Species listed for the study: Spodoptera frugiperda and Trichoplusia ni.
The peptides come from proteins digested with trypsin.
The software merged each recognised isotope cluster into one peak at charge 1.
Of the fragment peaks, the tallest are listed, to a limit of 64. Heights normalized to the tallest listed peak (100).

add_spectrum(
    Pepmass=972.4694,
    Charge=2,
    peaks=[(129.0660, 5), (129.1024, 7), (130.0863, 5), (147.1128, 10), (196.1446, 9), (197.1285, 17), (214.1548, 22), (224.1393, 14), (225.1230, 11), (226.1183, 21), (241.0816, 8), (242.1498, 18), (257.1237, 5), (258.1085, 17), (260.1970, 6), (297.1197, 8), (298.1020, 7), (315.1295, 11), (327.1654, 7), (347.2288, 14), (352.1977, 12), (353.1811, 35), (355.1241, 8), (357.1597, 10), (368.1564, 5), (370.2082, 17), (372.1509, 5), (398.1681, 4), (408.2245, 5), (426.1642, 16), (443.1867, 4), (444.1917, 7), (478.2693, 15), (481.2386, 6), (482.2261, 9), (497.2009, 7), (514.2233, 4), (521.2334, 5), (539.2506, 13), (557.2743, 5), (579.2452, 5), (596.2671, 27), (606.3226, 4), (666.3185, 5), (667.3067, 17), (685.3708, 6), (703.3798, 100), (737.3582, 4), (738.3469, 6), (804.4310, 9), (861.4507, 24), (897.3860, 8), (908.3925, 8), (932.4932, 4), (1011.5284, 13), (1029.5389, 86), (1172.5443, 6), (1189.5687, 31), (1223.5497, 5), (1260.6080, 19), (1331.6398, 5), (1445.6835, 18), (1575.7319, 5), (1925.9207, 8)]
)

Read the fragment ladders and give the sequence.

Precursor at m/z 972.4694 and 2+, hence neutral mass 1942.924 Da.

y series from the C-terminal end, starting value H2O + H+ (19.018):
y1 147.1128: +128.0950 = K
y2 260.1970: +113.0842 = L/I
y3 347.2288: +87.0318 = S
y4 478.2693: +131.0405 = M
y5 606.3226: +128.0533 = Q
y6 703.3798: +97.0572 = P
y7 804.4310: +101.0512 = T
y8 861.4507: +57.0197 = G
y9 932.4932: +71.0425 = A
y10 1029.5389: +97.0457 = P
y11 1189.5687: +160.0298 = C(+57.02)
y12 1260.6080: +71.0393 = A
y13 1331.6398: +71.0318 = A
y ion 1445.6835: +114.0437 = tentatively N, or G + G
The whole peptide (MH+) lies 498.25 above the last y ion, matching a stretch that the mass alone does not identify

The b series goes from the N-terminus, and its starting value is a proton (1.007):
b2 242.1498: +241.1425 = a gap that may be L/I + Q (this step gives no order)
b3 370.2082: +128.0584 = Q

b 370.2082 plus y 1445.6835 differs from the neutral mass plus two protons by 129.05 = E

From these steps alone: <gap 241.1425>QE<gap 114.0437>AAC(+57.02)PAGTPQMSLK. Read L as L or I.

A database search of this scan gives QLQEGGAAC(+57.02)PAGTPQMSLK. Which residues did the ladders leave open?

241.1425 Da is QL, whose residues add up to 241.143.
114.0437 Da is GG, whose residues add up to 114.043.
The peptide's calculated mass is 1942.924 Da.

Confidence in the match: confident, 99%
Fragment matches: {"int(GA)": 129.07, "y1-18": 129.10, "y1-17": 130.09, "y1": 147.11, "a2": 214.15, "b2-18": 224.14, "b2-17": 225.12, "int(PQ)": 226.12, "b2": 242.15, "int(GGAA)": 257.12, "int(QE)": 258.11, "y2": 260.20, "int(QEG-18)": 297.12, "int(QEG)": 315.13, "int(TPQ)": 327.17, "y3": 347.23, "b3-18": 352.20, "b3-17": 353.18, "int(PQM)": 357.16, "b3": 370.21, "int(QEGG)": 372.15, "int(PQMS)": 444.19, "y4": 478.27, "b4-18": 481.24, "b4-17": 482.23, "b5-17": 539.25, "int(PQMSL)": 557.27, "b6-17": 596.27, "y5": 606.32, "b7-17": 667.31, "y6-18": 685.37, "y6": 703.38, "b8-18": 737.36, "b8-17": 738.35, "y7": 804.43, "y8": 861.45, "b9-18": 897.39, "y9": 932.49, "y10-18": 1011.53, "y10": 1029.54, "y11-17": 1172.54, "y11": 1189.57, "b13-18": 1223.55, "y12": 1260.61, "y13": 1331.64, "y15": 1445.68}